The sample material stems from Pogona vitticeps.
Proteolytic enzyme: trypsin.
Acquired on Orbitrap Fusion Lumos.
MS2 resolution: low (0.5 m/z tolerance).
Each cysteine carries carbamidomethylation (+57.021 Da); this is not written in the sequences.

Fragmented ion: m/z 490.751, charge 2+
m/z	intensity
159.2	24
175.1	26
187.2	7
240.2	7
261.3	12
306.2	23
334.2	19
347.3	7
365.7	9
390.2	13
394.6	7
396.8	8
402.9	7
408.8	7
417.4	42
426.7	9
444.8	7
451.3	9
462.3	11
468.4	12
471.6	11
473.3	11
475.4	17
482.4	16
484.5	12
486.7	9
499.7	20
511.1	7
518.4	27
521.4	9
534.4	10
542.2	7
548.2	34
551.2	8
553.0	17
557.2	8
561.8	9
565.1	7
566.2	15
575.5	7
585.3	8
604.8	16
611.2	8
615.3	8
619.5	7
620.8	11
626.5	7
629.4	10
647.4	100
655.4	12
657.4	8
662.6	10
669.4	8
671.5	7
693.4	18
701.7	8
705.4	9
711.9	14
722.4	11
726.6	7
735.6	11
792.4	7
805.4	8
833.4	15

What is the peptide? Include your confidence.
FWEKNTR - very high

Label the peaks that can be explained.
159.2,immonium W
175.1,y1
306.2,a2
334.2,b2
390.2,y3
417.4,y6^2
518.4,y4
647.4,y5
705.4,b5
833.4,y6

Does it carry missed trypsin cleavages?
Total missed: 1 (after K4).

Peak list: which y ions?
y1, y3, y4, y5 and y6.

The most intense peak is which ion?
The peak at m/z 647.4 belongs to y5, i.e. the last 5 residues (EKNTR), charge 1+.

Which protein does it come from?
Succinate dehydrogenase cytochrome b560 subunit, mitochondrial (SDHC, A0A6J0TX06), residues 41 to 47.